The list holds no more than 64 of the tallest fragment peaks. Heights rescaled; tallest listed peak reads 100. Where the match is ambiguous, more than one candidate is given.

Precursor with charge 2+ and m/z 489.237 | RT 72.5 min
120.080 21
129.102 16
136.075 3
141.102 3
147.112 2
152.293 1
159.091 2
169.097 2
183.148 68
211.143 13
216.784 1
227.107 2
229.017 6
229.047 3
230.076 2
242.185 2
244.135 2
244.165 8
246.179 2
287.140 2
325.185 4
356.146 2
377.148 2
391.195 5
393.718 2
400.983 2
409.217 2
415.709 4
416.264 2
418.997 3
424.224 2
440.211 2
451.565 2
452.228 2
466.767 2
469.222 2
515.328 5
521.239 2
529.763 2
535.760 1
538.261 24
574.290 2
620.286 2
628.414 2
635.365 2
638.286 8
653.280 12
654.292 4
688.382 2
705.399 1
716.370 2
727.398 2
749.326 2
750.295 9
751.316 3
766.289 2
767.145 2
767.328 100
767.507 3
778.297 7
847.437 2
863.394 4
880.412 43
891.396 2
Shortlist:
#1 PINDFSRE - 99%
Elemental formula: C42H64N12O15
Calculated monoisotopic mass: 976.4614 Da
Cleavages seen: 6 of 7
Protein: Malate dehydrogenase, cytoplasmic (MDH1, P40925)
Organism: Homo sapiens
Stretches of unproven order: S6-R7
Peak annotations:
* 391.195 = y3
* 538.261 = y4
* 653.280 = y5
* 767.328 = y6
* 880.412 = y7
* 211.143 = b2
* 325.185 = b3
* 440.211 = b4
* 415.709 = b7^2
* 521.239 = y4-17
* 750.295 = y6-17
* 183.148 = a2
* 230.076 = internal ND
* 120.080 = immonium F

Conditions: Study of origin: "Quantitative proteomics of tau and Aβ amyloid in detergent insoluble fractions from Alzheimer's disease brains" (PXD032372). The sample analysed here came from Homo sapiens. Conditions of this sample: material: frontal cortex; clinical group: Alzheimer's disease. The sample was digested using Lys-N. MS instrument: Orbitrap Eclipse | fragmentation: HCD.